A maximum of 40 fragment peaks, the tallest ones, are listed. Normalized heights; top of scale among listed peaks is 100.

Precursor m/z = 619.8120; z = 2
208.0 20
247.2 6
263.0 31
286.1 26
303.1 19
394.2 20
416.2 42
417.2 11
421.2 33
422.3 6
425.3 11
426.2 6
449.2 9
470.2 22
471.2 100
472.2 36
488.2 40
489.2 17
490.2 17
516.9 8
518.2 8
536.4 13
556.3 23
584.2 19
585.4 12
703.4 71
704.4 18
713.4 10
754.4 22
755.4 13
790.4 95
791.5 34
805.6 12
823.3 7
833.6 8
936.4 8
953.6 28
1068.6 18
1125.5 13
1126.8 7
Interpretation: LGDYSTWLQR
Estimated confidence: confident, 99%
Chemical formula: C56H83N15O17
Explained intensity: 51%
Bond coverage: 7 of 9
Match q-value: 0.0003
What each peak is: 286.1 (b3), 303.1 (y2), 416.2 (y3), 417.2 (y3 M+1), 421.2 (a4), 449.2 (b4), 518.2 (b5-H2O), 536.4 (b5), 584.2 (y4-H2O), 703.4 (y5), 704.4 (y5 M+1), 790.4 (y6), 791.5 (y6 M+1), 823.3 (b7), 936.4 (b8), 953.6 (y7), 1068.6 (y8), 1125.5 (y9)

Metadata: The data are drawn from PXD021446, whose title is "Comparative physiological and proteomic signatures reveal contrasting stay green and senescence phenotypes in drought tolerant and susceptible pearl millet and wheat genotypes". Species listed for the study: Triticum aestivum and [Pennisetum] glaucum subsp. monodii. The sample: extract: total protein, SDS-PAGE pre-fractionated, in-gel tryptic digest. Enzymatic digestion was performed using trypsin. For these measurements the instrument was LTQ Orbitrap Elite and fragmentation was done by CID. Fragment tolerance: 0.5 m/z.